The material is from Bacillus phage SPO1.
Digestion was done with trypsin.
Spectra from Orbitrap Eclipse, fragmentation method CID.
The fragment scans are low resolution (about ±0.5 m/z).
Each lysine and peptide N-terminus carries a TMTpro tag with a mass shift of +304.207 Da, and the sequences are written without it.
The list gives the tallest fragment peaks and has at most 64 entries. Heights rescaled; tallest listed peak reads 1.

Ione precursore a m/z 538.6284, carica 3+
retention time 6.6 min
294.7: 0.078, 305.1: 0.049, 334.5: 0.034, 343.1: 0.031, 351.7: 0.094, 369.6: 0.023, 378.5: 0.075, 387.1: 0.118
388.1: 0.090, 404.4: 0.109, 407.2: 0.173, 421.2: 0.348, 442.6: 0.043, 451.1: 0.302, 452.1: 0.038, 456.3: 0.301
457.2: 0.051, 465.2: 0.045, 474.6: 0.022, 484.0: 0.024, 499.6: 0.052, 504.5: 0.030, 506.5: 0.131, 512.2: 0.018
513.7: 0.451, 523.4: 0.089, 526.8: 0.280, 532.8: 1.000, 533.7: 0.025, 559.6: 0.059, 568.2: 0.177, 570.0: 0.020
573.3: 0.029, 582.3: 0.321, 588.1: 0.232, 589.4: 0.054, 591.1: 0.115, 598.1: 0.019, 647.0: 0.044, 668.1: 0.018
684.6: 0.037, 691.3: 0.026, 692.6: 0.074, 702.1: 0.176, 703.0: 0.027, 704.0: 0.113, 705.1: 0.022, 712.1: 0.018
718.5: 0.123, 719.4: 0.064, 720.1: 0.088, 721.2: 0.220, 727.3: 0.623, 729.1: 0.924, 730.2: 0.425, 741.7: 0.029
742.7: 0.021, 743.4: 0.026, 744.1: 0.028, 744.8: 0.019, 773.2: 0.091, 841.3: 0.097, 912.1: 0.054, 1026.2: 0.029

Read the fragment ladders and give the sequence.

Precursor m/z 538.6284 at 3+ works out to 1612.863 Da neutral mass.

y ions, from the C-terminus, starting at water plus a proton (19.018):
y1 451.1: +432.1 = K(+304.21)
y2 588.1: +137.0 = H
y3 702.1: +114.0 = N
y4 773.2: +71.1 = A
MH+ exceeds the last y ion by 840.7, corresponding to a gap (residues unknown)

b series read N-terminus first; origin at a proton (1.007):
b ion 647.0: +646.0 = a gap that fits R + W, after taking off the terminal +304.21 (order open)
b ion 704.0: +57.0 = G
b ion 841.3: +137.3 = H
b ion 912.1: +70.8 = A
b ion 1026.2: +114.1 = N
Delta mass, final b ion to full peptide (MH+ minus water): 569.7 = a gap that fits H + K(+304.21) (order open)

These singly charged ions give only part of the sequence: [646.0]GHANHK.

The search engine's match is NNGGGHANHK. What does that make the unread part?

[+304.2071]-NNGG weighs 646.336, for the gap of 646.0.
Whole peptide: calculated 1612.868 Da, measured 1612.863.

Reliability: 0.99
Peak identities: 451.1: y1, 588.1: y2, 702.1: y3, 351.7: y3^2+, 773.2: y4, 387.1: y4^2+, 484.0: y6^2+, 647.0: b4, 704.0: b5, 841.3: b6, 421.2: b6^2+, 912.1: b7, 1026.2: b8, 513.7: b8^2+, 582.3: b9^2+, 532.8: precursor-H2O^3+, 452.1: y1 13C, 703.0: y3 13C, 705.1: b5 13C